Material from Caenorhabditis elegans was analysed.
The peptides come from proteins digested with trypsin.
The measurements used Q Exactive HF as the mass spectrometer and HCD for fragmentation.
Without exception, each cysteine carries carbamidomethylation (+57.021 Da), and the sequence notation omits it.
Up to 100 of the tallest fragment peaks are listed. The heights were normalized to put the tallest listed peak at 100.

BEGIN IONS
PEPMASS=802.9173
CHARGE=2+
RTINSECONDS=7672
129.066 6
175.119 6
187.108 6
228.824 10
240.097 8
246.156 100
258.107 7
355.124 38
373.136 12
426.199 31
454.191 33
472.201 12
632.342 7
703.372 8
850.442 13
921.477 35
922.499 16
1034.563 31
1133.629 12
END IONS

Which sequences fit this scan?
- EQDVVIAFASALN[+0.9840]AR: 0.99

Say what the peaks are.
175.12 (y1 +R) | 246.16 (y2 +A) | 632.34 (y6) | 703.37 (y7 +A) | 850.44 (y8 +F) | 921.48 (y9 +A) | 1034.56 (y10 +I) | 1133.63 (y11 +V) | 258.11 (b2 +EQ) | 373.14 (b3 +D) | 472.20 (b4 +V) | 240.10 (b2-H2O) | 355.12 (b3-H2O) | 454.19 (b4-H2O)

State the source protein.
Propionyl-CoA carboxylase alpha chain, mitochondrial (pcca-1, Q19842), residues 507 to 521.

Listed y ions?
y1, y2, y6, y7, y8, y9, y10 and y11.

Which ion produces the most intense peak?
m/z 246.156, ion y2, the last 2 residues (AR), charge 1+.

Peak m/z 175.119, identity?
The ion observed at m/z 175.119 is y1. It represents the last residue (R), charge 1+.